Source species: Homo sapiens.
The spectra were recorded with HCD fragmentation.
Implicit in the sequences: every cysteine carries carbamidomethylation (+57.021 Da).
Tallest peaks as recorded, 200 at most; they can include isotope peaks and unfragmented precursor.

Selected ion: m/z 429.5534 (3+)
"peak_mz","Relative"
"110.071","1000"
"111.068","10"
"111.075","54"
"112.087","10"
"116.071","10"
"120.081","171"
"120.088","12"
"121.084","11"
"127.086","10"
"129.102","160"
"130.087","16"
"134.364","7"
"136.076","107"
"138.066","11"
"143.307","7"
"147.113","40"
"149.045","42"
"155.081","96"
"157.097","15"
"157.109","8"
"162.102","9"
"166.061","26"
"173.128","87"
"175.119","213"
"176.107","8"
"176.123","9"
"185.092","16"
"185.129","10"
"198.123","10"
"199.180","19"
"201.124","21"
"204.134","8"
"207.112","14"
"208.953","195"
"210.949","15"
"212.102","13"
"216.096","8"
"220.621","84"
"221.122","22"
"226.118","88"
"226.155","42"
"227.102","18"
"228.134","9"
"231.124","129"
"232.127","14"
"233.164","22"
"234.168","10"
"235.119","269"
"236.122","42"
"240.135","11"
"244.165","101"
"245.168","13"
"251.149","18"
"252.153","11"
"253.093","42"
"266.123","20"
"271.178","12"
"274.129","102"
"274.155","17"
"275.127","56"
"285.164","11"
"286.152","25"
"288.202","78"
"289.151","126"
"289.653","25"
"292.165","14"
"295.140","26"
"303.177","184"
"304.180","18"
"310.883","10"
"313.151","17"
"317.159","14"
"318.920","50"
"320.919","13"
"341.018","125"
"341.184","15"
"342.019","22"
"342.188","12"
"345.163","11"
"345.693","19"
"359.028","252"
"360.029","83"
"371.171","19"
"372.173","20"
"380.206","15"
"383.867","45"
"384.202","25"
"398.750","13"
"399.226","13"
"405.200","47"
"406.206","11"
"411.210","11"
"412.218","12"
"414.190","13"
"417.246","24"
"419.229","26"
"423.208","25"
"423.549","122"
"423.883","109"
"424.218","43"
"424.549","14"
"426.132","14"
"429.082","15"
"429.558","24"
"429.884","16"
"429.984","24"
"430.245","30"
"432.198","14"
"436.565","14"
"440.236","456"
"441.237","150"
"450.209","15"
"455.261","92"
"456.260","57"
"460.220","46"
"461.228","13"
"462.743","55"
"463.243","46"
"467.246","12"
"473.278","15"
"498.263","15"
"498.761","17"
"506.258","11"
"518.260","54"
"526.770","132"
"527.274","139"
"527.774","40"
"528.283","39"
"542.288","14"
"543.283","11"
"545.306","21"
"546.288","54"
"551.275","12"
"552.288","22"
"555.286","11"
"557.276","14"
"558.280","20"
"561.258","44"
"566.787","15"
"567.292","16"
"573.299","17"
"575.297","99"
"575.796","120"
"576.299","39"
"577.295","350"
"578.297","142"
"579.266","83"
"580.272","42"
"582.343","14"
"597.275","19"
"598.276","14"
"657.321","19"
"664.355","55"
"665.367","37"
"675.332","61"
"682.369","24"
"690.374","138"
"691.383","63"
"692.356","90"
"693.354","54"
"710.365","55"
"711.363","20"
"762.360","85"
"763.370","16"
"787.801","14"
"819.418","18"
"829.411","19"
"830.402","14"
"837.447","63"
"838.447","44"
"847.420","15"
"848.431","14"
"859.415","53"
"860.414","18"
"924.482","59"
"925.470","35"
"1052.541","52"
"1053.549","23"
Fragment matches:
175.119 → y1 +R
303.177 → y2 +Q
440.236 → y3 +H
220.621 → y3^2
577.295 → y4 +H
289.151 → y4^2
690.374 → y5 +L
345.693 → y5^2
837.447 → y6 +F
419.229 → y6^2
924.482 → y7 +S
462.743 → y7^2
498.263 → y8^2 +A
1052.541 → y9 +G
526.770 → y9^2
575.297 → y10^2 +P
383.867 → y10^3
235.119 → b2 +HP
450.209 → b5 +GAS
597.275 → b6 +F
710.365 → b7 +L
847.420 → b8 +H
157.109 → y1-18
286.152 → y2-17
423.208 → y3-17
518.260 → y9-17^2
566.787 → y10-17^2
274.129 → b3-18
345.163 → b4-18
432.198 → b5-18
579.266 → b6-18
692.356 → b7-18
829.411 → b8-18
682.369 → a7
423.549 → p-18^3
127.086 → int. PG-28
155.081 → int. PG
216.096 → int. GAS
226.118 → int. PGA
251.149 → int. LH
266.123 → int. HQ
275.127 → int. HH
313.151 → int. PGAS
460.220 → int. PGASF
573.299 → int. PGASFL
110.071 → Imm-H
112.087 → Imm-R-17
120.081 → Imm-F
111.075 → Imm-H 13C
121.084 → Imm-F 13C
176.123 → y1 13C
221.122 → y3^2 13C
236.122 → b2 13C
289.653 → y4^2 13C
304.180 → y2 13C
384.202 → y10^3 13C
423.883 → p-18^3 13C
424.218 → p-18^3 13C2
424.549 → p-18^3 13C3
441.237 → y3 13C
461.228 → int. PGASF 13C
463.243 → y7^2 13C
498.761 → y8^2 13C
527.274 → y9^2 13C
527.774 → y9^2 13C2
567.292 → y10-17^2 13C
575.796 → y10^2 13C
576.299 → y10^2 13C2
578.297 → y4 13C
580.272 → b6-18 13C
598.276 → b6 13C
691.383 → y5 13C
693.354 → b7-18 13C
711.363 → b7 13C
838.447 → y6 13C
1053.549 → y9 13C
Peptide: HPGASFLHHQR [99%]
PTMs: none; Calculated mass: 1285.6428 Da; Explained intensity: 64%; Cleavages seen: 10 of 10; Neutral mass: 1285.638 Da; Stretches of unproven order: none